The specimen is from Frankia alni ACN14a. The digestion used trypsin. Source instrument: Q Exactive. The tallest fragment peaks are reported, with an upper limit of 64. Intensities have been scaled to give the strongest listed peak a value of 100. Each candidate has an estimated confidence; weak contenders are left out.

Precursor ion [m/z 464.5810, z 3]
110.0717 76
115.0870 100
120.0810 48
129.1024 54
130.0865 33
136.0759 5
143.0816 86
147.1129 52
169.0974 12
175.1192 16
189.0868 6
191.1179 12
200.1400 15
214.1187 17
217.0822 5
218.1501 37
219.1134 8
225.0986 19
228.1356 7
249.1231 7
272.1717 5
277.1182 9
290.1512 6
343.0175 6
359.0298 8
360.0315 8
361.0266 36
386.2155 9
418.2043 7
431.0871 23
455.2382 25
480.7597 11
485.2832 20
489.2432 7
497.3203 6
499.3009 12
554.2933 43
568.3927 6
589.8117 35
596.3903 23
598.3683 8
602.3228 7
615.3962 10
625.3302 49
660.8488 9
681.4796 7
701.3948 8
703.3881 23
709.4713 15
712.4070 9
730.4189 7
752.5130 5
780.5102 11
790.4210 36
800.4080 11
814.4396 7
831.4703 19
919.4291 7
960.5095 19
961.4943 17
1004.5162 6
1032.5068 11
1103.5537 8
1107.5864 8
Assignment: AAAAFETDRQLAK
Confidence: 99%
Chemical formula: C60H98N18O20 | Calculated mass: 1390.7205 Da | Bond coverage: 10 of 12 | Species: Frankia alni | Measured neutral mass: 1390.721 Da
Peak annotations: 147.11 [y1]; 218.15 [y2]; 615.40 [y5]; 730.42 [y6]; 831.47 [y7]; 960.51 [y8]; 480.76 [y8 2+]; 1107.59 [y9]; 554.29 [y9 2+]; 589.81 [y10 2+]; 625.33 [y11 2+]; 660.85 [y12 2+]; 143.08 [b2]; 214.12 [b3]; 129.10 [y1-H2O]; 130.09 [y1-NH3]; 200.14 [y2-H2O]; 598.37 [y5-NH3]; 712.41 [y6-H2O]; 814.44 [y7-NH3]; 115.09 [a2]; 189.09 [internal-TD-CO]; 191.12 [internal-AF-CO]; 217.08 [internal-TD]; 219.11 [internal-AF]; 249.12 [internal-FE-CO]; 277.12 [internal-FE]; 290.15 [internal-AAF]; 120.08 [immonium F]